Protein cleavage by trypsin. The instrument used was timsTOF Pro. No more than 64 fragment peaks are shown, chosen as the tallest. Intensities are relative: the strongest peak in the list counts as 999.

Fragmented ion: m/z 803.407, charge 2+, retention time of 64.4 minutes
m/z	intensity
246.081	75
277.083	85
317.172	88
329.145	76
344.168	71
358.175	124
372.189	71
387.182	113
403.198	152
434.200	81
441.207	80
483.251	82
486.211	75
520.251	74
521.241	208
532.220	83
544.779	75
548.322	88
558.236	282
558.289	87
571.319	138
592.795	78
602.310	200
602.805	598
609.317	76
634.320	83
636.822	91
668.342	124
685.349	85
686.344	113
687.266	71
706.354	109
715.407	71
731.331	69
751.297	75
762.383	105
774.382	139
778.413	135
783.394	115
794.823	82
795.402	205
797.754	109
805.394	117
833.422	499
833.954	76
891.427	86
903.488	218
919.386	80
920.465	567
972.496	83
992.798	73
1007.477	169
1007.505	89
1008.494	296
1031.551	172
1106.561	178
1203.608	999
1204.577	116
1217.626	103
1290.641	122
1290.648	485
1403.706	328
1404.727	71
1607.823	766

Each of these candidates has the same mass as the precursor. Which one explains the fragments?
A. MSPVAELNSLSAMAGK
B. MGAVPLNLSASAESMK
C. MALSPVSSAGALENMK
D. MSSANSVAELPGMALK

C
The matched b and y ions number 1 for A, 0 for B, 14 for C and 0 for D.

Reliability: firm, 99%
Explained peaks: 521.241 -> y4 | 634.320 -> y5 | 762.383 -> y7 | 833.422 -> y8 | 920.465 -> y9 | 1007.477 -> y10 | 1106.561 -> y11 | 1203.608 -> y12 | 602.310 -> y12++ | 1290.641 -> y13 | 1403.706 -> y14 | 403.198 -> b4 | 686.344 -> b7 | 972.496 -> b11 | 544.779 -> y11-H2O++ | 636.822 -> y13-H2O++ | 668.342 -> b7-H2O